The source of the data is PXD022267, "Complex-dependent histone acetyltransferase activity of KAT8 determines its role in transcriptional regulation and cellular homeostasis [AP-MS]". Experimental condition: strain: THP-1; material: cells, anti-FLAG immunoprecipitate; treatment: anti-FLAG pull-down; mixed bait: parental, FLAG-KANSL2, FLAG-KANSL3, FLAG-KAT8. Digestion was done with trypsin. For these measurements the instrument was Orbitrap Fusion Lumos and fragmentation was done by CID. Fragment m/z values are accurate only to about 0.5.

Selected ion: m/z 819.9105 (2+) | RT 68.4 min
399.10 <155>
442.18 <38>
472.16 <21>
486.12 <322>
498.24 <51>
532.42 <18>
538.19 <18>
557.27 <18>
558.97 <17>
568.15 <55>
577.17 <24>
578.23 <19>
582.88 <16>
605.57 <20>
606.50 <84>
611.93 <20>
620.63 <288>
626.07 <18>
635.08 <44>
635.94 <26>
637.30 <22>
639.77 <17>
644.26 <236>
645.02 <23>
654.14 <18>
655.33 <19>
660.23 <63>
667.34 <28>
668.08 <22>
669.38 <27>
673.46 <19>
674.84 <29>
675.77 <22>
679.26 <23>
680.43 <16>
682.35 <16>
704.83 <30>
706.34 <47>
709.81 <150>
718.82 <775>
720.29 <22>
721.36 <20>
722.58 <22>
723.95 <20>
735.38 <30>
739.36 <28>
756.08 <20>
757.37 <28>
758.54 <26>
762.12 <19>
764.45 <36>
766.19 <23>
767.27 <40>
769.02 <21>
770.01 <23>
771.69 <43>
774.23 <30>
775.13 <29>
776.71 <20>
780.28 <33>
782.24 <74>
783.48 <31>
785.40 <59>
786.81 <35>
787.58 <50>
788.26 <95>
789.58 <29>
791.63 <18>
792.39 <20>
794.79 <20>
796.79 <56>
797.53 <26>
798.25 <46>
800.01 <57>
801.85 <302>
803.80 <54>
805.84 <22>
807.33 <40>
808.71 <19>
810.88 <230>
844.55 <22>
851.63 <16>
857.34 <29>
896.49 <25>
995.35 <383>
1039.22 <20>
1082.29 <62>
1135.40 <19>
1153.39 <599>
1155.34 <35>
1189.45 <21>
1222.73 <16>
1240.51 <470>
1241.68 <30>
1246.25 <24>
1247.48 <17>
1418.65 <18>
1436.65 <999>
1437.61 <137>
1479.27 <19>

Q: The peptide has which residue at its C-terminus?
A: S = serine.

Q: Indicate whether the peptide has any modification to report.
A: Yes, specifically a TMTpro tag on the N-terminus.

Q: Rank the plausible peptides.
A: [TMTpro]-SSSSEGGVSASPVPS
Match confidence: 0.99

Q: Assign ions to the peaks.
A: 399.10 y4, 486.12 y5, 644.26 y7, 810.88 prec-H2O(2+), 857.34 y10, 995.35 b8, 1153.39 b10, 1240.51 b11, 1241.68 b11 isotope, 1436.65 b13, 1437.61 b13 isotope

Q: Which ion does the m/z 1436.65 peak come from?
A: That's b13 at m/z 1436.65, in other words the first 13 residues (SSSSEGGVSASPV), charge 1+.

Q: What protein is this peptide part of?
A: KAT8 regulatory NSL complex subunit 3 (KANSL3, Q9P2N6), residues 700 to 714.

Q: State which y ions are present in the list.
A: y4, y5, y7 and y10.